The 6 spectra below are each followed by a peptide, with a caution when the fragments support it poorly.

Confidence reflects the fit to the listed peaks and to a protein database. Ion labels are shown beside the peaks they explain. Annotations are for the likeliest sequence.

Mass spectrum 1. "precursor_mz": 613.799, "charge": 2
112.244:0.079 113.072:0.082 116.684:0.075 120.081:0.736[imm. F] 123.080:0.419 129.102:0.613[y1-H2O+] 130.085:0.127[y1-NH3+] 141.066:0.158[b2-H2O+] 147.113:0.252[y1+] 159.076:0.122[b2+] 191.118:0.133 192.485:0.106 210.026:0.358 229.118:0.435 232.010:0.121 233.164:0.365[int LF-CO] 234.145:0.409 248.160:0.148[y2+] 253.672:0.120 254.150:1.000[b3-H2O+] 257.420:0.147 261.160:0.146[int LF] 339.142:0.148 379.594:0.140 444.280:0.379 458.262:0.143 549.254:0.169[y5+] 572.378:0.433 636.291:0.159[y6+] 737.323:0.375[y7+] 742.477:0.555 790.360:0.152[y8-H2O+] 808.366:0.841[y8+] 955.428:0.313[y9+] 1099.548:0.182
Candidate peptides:
  GTLFATSGDETK [0.99]
Calculated monoisotopic mass: 1225.5826 Da; Cleavages seen: 8 of 11; Order not shown by the fragments: G1-T2, G8-E10

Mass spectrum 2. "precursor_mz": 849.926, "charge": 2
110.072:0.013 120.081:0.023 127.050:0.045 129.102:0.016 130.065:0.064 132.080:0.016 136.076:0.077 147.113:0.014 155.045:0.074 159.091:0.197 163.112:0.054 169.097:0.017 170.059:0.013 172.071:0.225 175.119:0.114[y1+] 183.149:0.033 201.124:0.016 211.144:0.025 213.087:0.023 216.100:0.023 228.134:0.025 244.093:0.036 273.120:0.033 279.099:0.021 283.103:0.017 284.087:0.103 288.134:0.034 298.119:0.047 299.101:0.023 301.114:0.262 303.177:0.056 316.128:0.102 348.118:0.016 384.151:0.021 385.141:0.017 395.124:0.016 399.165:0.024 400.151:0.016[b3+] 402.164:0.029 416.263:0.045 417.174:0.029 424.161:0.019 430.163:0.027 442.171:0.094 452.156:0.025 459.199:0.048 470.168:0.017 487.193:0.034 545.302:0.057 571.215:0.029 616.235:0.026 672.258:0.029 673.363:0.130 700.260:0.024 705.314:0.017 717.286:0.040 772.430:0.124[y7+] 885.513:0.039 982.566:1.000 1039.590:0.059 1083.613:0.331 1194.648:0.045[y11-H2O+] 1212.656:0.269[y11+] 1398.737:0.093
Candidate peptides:
  (ac)-MPESITEPKSSPTPR [0.85]
Calculated monoisotopic mass: 1697.8294 Da; Cleavages seen: 4 of 14; Order not shown by the fragments: M1-E3, I5-P8, K9-P14

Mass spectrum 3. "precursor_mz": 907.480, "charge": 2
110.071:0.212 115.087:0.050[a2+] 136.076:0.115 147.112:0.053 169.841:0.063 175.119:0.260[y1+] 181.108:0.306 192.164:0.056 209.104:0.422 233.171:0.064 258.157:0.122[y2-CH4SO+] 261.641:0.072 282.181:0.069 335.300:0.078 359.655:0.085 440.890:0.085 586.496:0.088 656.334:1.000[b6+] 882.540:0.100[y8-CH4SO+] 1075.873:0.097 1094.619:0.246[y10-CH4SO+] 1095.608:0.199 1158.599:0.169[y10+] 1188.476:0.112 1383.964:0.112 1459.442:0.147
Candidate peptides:
  AALREDPDIILVGEM(ox)R [0.60]

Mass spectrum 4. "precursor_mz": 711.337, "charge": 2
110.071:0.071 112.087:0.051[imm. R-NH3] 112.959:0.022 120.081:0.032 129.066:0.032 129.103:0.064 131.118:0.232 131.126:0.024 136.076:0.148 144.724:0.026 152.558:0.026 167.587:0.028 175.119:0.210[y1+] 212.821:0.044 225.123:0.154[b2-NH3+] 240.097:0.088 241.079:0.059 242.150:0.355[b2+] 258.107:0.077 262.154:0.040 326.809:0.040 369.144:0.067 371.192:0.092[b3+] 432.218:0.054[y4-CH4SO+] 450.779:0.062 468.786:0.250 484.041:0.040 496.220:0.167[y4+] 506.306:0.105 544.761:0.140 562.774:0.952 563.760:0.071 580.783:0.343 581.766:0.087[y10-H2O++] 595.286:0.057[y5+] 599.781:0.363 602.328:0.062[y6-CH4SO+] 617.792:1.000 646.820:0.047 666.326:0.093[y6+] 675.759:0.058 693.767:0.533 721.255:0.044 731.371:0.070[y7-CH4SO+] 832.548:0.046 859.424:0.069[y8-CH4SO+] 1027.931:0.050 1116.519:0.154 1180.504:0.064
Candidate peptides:
  LQEQQEAVSSM(ox)R [0.99]
Calculated monoisotopic mass: 1420.6616 Da; Cleavages seen: 6 of 11; Protein match: Peptide chain release factor 1 (prfA, Q31L36); Order not shown by the fragments: L1-Q2, Q4-E6, S9-M11

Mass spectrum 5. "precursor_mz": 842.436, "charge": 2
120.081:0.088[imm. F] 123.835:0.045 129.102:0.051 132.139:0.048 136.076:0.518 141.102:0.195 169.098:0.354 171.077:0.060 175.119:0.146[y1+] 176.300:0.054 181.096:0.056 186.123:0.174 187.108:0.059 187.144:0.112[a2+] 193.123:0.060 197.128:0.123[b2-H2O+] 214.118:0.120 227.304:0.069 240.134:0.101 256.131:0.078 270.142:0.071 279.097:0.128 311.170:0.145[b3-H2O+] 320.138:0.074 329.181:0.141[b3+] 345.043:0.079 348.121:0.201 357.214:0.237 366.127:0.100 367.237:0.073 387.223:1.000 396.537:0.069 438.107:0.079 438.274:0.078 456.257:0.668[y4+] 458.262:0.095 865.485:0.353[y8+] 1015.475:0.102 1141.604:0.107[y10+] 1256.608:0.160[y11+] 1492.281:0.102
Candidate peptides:
  ITNVDEFPVNVPPSR [0.90]
Calculated monoisotopic mass: 1682.8628 Da; Cleavages seen: 6 of 14; Protein match: D-3-phosphoglycerate dehydrogenase (Synpcc7942_1501, Q31N38); Order not shown by the fragments: I1-N3, E6-F7, P8-V11, P12-S14

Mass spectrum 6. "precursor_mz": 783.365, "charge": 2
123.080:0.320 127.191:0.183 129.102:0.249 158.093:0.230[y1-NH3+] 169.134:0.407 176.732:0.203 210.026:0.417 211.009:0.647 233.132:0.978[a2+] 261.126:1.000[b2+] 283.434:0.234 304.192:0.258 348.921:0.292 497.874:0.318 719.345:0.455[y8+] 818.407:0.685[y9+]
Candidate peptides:
  M(ox)LGETAEVSTGGGQGR [0.60]

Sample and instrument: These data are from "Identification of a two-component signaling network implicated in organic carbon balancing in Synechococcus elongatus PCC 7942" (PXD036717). Biological source: Synechococcus elongatus PCC 7942 = FACHB-805. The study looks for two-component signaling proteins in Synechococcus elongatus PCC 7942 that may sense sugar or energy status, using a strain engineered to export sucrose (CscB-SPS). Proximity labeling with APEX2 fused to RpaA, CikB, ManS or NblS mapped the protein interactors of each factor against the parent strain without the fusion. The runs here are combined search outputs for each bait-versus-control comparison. Digestion: trypsin. Instrument = Q Exactive. Charge deconvolution was applied to those fragments whose charge was readable.